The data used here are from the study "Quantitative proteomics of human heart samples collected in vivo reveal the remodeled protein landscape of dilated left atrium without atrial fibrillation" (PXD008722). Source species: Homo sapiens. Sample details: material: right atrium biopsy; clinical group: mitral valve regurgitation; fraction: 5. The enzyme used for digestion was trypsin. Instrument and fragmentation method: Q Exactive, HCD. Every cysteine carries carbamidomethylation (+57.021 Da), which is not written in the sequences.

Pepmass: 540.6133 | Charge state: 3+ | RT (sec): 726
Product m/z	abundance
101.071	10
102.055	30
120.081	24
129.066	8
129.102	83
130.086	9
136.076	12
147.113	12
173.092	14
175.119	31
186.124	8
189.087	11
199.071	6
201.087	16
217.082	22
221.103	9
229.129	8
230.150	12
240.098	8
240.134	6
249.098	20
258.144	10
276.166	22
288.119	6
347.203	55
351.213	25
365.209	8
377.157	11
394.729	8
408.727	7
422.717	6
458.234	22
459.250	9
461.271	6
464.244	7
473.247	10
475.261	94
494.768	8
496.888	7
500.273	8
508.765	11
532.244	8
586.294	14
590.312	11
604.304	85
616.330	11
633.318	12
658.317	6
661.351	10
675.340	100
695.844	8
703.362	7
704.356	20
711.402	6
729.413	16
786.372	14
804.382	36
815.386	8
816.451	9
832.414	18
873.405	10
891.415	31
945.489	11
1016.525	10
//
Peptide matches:
  TKKQ[+0.9840]ELSEAEQATR: 85%
Modified residues: deamidation on Q4
Monoisotopic mass: 1618.8162 Da
Precursor mass error: +1.1 ppm
Explained intensity: 68%
Bonds covered: 10 of 13
From protein: Complement C3 (C3, P01024)
Organism: Homo sapiens
Measured neutral mass: 1618.818 Da
Order not shown by the fragments: T1-K2, K3-E5
Peak assignments: y1 +R (175.12), y2 +T (276.17), y3 +A (347.20), y4 +Q (475.26), y5 +E (604.30), y6 +A (675.34), y7 +E (804.38), y8 +S (891.42), y12^2+ (695.84), b2 +TK (230.15), b5 +KQ[+0.9840]E (616.33), b6 +L (729.41), b6^2+ (365.21), b7 +S (816.45), b7^2+ (408.73), b8 +E (945.49), b8^2+ (473.25), b9 +A (1016.53), b9^2+ (508.77), y4-NH3 (458.23), y4-H2O^2+ (229.13), y5-H2O (586.29), y6-NH3 (658.32), y7-H2O (786.37), y8-H2O (873.41), b6-H2O (711.40), b8-H2O^2+ (464.24), internal AT (173.09), internal SE-CO (189.09), internal SE-H2O (199.07), internal EA (201.09), internal SE (217.08), internal KQ[+0.9840] (258.14), internal SEA (288.12), internal KQ[+0.9840]EL (500.27), imm(Q) (101.07), imm(E) (102.06)